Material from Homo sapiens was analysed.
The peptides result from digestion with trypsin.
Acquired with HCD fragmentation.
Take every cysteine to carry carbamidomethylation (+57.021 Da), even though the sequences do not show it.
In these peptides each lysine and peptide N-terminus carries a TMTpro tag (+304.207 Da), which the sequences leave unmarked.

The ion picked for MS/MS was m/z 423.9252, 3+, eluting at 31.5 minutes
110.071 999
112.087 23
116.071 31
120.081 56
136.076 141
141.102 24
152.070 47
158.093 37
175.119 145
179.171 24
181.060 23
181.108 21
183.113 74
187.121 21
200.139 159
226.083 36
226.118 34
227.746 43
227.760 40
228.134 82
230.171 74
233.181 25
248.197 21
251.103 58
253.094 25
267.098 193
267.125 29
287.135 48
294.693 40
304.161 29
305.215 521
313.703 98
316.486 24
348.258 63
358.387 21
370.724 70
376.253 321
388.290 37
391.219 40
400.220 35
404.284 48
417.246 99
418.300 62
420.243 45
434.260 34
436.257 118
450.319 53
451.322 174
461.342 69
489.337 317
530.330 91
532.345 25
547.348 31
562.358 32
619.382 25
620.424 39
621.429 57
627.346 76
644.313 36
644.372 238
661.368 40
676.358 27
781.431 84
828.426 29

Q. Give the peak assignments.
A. 110.071 [Imm-H], 112.087 [Imm-R-NH3], 158.093 [y1-NH3], 175.119 [y1], 200.139 [int(NL-CO)], 228.134 [int(NL)], 287.135 [y2-NH3], 304.161 [y2], 305.215 [tag ion], 313.703 [b3(2+)], 348.258 [a1], 370.724 [b4(2+)], 376.253 [b1], 391.219 [y6(2+)], 400.220 [y3-NH3], 417.246 [y3], 461.342 [a2], 489.337 [b2], 530.330 [y4], 627.346 [y5-NH3], 644.372 [y5], 781.431 [y6]

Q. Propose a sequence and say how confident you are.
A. AIHNLLER
Reliability: confident

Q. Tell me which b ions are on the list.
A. b1, b2, b3 and b4.

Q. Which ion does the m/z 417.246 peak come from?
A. Peak m/z 417.246 -> y3: the last 3 residues (LER), charge 1+.